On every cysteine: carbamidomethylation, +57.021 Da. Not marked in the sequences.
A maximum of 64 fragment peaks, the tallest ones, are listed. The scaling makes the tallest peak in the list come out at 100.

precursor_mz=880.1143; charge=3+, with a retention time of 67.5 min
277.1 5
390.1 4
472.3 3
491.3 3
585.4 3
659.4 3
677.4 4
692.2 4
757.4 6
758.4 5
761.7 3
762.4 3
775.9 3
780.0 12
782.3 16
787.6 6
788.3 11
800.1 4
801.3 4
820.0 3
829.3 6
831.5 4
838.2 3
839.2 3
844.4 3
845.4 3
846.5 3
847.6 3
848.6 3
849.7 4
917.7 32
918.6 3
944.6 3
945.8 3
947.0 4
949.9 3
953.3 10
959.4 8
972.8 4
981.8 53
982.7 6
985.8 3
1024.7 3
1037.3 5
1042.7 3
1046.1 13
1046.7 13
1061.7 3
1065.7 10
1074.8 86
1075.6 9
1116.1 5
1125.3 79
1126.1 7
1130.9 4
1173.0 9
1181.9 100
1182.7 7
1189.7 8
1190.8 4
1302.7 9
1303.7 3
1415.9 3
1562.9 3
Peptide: YILTGEGAGTIFIIDDTTGDIHSTK - 99%
PTMs: none
Chemical formula: C117H184N28O41
Calculated mass: 2637.3174 Da
Backbone bonds with an ion: 15 of 24
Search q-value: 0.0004
Species: Rattus norvegicus
Neutral mass: 2637.321 Da
Fragment matches: b2 = 277.1, y4 = 472.3, b4 = 491.3, y5 = 585.4, b6-H2O = 659.4, b6 = 677.4, y7 = 757.4, y14^2 or y23-H2O^3 = 782.3, y23^3 = 788.3, y17^2 = 917.7, y18^2 = 953.3, y9 = 959.4, y19^2 = 981.8, y20^2 = 1046.1, y21-H2O^2 = 1065.7, y21^2 or y10 = 1074.8, y22^2 = 1125.3, y23-H2O^2 = 1173.0, y23^2 = 1181.9, y11 = 1189.7, y11 13C = 1190.8, y12 = 1302.7, y12 13C = 1303.7, y13 = 1415.9, y14 = 1562.9

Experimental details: Sample organism: Rattus norvegicus. The sample: material: brain membranes; extract: affinity purified protein complexes, in-gel tryptic digest. Enzyme used for proteolysis: trypsin. Instrument = LTQ Orbitrap Elite. Expect fragment mass errors of up to 0.5 m/z.